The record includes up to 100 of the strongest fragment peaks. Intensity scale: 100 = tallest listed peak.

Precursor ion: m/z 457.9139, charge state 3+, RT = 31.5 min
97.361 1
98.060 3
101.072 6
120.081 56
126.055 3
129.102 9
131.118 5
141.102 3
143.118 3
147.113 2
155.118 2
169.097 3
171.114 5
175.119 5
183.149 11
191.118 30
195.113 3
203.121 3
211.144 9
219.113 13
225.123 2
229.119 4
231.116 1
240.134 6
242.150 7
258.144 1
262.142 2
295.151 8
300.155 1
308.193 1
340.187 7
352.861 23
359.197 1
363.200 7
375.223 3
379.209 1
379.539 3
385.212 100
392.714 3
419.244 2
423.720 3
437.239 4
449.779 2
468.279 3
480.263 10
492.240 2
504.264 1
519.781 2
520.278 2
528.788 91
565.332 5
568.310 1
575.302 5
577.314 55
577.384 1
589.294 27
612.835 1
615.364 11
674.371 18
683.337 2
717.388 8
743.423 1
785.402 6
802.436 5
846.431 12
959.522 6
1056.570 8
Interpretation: FAPPLEKPETSR - very strong
PTMs: none; Molecular formula: C62H98N16O19; From protein: Aconitase (Pden_4567, A1BAT6); Position in protein: 915-926; Protein's organism: Paracoccus denitrificans
What each peak is: 120.081 = Imm-F, 141.102 = int. AP-CO, 169.097 = int. AP, 175.119 = y1, 183.149 = int. PL-CO, 191.118 = a2, 195.113 = int. PP, 211.144 = int. PL, 219.113 = b2, 240.134 = int. EK-H2O, 258.144 = int. EK, 295.151 = y5++, 340.187 = int. PLE, 352.861 = y9+++, 359.197 = y6++, 363.200 = y3, 385.212 = y10+++, 423.720 = y7++, 437.239 = int. PPLE, 468.279 = int. PLEK, 480.263 = y8++, 492.240 = y4, 519.781 = y9-H2O++, 520.278 = y9-NH3++, 528.788 = y9++, 565.332 = int. PPLEK, 568.310 = y10-H2O++, 577.314 = y10++, 589.294 = y5, 612.835 = y11++, 717.388 = y6, 846.431 = y7, 959.522 = y8, 1056.570 = y9

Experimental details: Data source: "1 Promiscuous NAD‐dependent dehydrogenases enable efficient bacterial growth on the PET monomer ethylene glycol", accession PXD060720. Sample from Paracoccus denitrificans SD1. Recorded for this sample: material: cells. Protease: trypsin. Spectra from Orbitrap Exploris 480, fragmentation method HCD.